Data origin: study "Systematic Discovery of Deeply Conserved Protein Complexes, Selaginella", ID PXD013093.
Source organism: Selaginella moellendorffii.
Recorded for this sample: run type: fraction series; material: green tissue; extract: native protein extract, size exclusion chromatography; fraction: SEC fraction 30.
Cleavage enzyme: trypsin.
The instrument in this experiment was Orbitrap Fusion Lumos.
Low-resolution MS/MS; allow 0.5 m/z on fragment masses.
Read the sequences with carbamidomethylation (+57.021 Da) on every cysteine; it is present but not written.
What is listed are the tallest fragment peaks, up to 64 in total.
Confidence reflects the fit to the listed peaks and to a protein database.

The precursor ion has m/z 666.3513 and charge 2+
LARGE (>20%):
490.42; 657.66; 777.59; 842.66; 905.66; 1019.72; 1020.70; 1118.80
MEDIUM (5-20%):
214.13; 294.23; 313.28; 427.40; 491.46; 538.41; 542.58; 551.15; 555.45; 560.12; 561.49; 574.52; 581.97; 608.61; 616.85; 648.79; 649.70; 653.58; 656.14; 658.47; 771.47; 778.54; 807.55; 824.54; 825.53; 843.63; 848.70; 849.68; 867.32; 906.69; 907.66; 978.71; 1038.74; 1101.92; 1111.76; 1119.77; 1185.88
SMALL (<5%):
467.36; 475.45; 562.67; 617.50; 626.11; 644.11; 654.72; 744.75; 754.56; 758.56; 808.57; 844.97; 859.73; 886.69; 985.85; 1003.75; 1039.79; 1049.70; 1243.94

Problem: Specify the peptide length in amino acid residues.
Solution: The peptide is 13 residues long.

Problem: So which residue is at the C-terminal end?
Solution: K (lysine).

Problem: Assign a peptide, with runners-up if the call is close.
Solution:
1) VNVNGADTAPVFK [99%]

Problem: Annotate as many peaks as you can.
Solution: y(2) (294.23), b(3) (313.28), b(4) (427.40), b(5)-17 (467.36), y(4) (490.42), y(4) M+1 (491.46), b(6)-17 (538.41), y(11)-18^2+ (551.15), b(6) (555.45), y(11)^2+ (560.12), y(5) (561.49), y(5) M+1 (562.67), b(7)-17 (653.58), p-18^2+ (657.66), b(8)-17 (754.56), b(8) (771.47), y(7) (777.59), y(7) M+1 (778.54), b(9)-18 (824.54), b(9)-17 (825.53), b(9) (842.66), b(9) M+1 (843.63), y(8) (848.70), y(8) M+1 (849.68), y(9) (905.66), y(9) M+1 (906.69), y(10) (1019.72), b(11) (1038.74), b(11) M+1 (1039.79), y(11) (1118.80), y(11) M+1 (1119.77), b(12) (1185.88)

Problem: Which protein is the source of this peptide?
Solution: Glutathione peroxidase (SELMODRAFT_118012, D8SJ05), residues 103 to 115 (not unique: other genes encoding it, 1).

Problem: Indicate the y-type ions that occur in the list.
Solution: y2, y4, y5, y7, y8, y9, y10 and y11.

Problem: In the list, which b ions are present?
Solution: b3, b4, b6, b8, b9, b11 and b12.